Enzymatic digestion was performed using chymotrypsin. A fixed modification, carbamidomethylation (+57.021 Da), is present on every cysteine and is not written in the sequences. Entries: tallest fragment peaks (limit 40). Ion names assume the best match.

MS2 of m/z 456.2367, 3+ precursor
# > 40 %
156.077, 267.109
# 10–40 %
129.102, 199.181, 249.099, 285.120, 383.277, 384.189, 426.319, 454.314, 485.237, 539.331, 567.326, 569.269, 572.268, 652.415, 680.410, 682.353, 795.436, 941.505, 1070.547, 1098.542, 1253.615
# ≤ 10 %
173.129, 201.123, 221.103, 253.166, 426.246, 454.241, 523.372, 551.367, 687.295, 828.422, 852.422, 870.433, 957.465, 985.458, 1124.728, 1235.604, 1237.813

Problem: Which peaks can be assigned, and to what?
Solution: 156.077 is y1 +H, 285.120 is y2 +E, 384.189 is y3 +V, 485.237 is y4 +T, 572.268 is y5 +S, 687.295 is y6 +D, 1253.615 is y11, 383.277 is b3 +IIR, 454.314 is b4 +A, 551.367 is b5 +P, 680.410 is b6 +E, 795.436 is b7 +D, 267.109 is y2-H2O, 1235.604 is y11-H2O, 199.181 is a2, 426.319 is a4, 523.372 is a5, 652.415 is a6, 173.129 is int(TV-CO), 201.123 is int(TV), 454.241 is int(RAPE)

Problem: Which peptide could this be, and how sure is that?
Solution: IIRAPEDSTVEH [99%]